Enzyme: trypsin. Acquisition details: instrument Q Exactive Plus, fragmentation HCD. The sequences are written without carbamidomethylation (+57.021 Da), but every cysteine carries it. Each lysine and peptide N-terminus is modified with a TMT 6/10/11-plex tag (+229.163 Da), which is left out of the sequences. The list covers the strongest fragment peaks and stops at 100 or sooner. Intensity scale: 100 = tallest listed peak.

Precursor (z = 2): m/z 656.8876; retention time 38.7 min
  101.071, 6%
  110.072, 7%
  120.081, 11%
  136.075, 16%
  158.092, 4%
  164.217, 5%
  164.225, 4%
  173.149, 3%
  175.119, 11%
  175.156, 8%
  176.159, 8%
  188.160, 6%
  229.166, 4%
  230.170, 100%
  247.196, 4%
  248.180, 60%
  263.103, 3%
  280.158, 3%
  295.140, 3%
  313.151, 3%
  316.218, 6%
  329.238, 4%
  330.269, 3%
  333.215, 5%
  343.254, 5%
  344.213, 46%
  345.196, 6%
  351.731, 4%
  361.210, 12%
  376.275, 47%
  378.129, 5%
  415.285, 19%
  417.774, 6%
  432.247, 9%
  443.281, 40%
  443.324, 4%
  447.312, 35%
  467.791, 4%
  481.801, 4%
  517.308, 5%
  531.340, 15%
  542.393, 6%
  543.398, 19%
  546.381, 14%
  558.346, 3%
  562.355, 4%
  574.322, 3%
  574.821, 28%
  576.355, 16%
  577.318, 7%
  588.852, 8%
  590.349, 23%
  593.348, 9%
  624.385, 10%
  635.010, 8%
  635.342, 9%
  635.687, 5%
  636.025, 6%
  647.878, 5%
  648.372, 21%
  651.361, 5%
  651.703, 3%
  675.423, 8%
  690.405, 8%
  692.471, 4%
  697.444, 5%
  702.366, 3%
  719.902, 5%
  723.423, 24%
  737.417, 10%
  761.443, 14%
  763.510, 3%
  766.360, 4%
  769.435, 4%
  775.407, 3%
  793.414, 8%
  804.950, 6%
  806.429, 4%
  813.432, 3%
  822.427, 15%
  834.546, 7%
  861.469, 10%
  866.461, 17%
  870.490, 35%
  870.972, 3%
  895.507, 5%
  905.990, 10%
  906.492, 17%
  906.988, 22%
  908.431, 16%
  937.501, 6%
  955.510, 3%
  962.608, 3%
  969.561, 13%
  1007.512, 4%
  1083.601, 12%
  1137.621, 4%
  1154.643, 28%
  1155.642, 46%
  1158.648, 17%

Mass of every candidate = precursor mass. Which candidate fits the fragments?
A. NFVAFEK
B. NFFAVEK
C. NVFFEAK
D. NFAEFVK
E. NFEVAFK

Choice C (NVFFEAK). Matching b and y ions: 6 for A, 5 for B, 12 for C, 4 for D and 4 for E.

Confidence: very high
Peaks accounted for: y1 at 376.275, y2 at 447.312, y3 at 576.355, y4 at 723.423, y5 at 870.490, y6 at 969.561, b1 at 344.213, b2 at 443.281, b3 at 590.349, b4 at 737.417, b5 at 866.461, b6 at 937.501, y3-H2O at 558.346, a1 at 316.218, a2 at 415.285, a3 at 562.355, prec-H2O 2+ at 647.878, prec-NH3 2+ at 648.372, Imm-F at 120.081, intact tag at 230.170
Likely also present: VTM[+15.9949]LAPSQGYEGIK, charge 3, m/z 656.70; its peaks: y3 at 546.381, b3 at 577.318, y4 at 675.423, b4 at 690.405, b5 at 761.443, y6 at 895.507